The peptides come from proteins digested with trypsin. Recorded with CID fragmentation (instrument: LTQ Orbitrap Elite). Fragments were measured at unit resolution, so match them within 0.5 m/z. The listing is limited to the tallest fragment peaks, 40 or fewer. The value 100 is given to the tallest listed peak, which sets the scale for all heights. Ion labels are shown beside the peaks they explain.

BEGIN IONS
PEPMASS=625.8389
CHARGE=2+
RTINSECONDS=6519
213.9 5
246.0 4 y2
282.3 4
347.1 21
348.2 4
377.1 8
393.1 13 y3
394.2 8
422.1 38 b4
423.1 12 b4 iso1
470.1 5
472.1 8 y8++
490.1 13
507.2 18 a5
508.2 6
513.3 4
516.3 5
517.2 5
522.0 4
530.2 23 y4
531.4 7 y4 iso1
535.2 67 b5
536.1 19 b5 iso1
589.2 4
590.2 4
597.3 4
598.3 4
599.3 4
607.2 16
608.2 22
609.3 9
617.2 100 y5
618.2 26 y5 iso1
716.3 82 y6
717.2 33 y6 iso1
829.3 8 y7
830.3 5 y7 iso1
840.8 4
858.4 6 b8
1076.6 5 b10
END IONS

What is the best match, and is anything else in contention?
1. [Gln->pyro-Glu]-QPVNIVSHFAR, probability 0.99

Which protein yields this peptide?
Alanine racemase, biosynthetic (alr, Q8X5V2), residues 152 to 162.

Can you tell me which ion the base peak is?
m/z 617.2 is y5: the last 5 residues (SHFAR), charge 1+.